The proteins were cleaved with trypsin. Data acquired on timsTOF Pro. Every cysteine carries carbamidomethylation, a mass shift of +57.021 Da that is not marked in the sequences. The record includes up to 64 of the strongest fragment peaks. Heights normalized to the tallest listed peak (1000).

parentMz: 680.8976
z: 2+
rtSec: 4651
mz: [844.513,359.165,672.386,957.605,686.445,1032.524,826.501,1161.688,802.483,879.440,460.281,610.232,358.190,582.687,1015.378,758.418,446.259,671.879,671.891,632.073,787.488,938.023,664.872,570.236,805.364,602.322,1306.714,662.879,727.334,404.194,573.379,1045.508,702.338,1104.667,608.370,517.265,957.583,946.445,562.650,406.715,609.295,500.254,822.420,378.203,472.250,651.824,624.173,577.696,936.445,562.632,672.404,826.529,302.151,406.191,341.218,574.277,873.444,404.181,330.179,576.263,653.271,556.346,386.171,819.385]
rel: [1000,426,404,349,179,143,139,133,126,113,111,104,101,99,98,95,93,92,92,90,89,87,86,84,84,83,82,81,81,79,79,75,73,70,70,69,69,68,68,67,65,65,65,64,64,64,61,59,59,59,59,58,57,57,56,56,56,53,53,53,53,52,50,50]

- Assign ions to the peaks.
  460.281 y4; 573.379 y5; 686.445 y6; 787.488 y7; 844.513 y8; 957.605 y9; 1104.667 y10; 1161.688 y11; 404.194 b4; 517.265 b5; 556.346 y5-NH3; 826.501 y8-H2O; 608.370 y12-NH3++; 500.254 b5-NH3; 671.891 precursor-H2O++; 672.386 precursor-NH3++

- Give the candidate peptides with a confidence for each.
  QAGFIGTLLSVVR, confident